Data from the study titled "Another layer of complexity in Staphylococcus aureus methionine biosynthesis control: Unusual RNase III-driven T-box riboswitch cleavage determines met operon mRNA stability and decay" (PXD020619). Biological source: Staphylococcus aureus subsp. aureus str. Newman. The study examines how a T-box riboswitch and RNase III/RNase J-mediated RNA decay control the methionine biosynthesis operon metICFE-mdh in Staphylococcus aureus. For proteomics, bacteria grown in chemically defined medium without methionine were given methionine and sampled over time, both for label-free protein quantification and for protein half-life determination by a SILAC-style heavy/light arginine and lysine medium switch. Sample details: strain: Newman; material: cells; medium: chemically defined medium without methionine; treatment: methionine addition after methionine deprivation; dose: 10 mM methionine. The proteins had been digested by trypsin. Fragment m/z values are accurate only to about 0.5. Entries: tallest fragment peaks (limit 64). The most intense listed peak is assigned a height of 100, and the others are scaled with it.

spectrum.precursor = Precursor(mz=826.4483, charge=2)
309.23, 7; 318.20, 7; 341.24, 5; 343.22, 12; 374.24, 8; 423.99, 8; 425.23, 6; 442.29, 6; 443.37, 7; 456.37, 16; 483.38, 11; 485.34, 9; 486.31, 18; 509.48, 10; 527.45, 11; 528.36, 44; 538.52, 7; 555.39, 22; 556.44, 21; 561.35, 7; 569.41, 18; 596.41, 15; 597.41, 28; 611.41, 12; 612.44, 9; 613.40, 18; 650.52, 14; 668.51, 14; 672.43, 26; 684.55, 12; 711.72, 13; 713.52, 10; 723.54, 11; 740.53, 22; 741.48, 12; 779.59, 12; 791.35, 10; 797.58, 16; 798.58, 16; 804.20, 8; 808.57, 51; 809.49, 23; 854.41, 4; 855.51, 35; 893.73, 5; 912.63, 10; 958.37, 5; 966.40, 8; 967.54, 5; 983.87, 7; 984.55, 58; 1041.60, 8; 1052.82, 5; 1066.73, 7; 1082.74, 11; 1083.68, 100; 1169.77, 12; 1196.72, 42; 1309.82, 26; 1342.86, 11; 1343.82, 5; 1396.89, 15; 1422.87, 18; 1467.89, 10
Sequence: TQILIVEDEQNLAR(+10)
Probability correct: 99%
Share of listed intensity explained: 50%; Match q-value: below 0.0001
Marked peaks: y4 483.38, y5 611.41, y6 740.53, y7 855.51, y8 984.55, y9 1083.68, y10 1196.72, y11 1309.82, y12 1422.87, b3 343.22, b4 456.37, b5 569.41, b6 668.51, b7 797.58, b8 912.63, b9 1041.60, b10 1169.77, b12 1396.89, b13 1467.89, y6-NH3 723.54, y9-NH3 1066.73, b6-H2O 650.52, b7-H2O 779.59, y6 isotope 741.48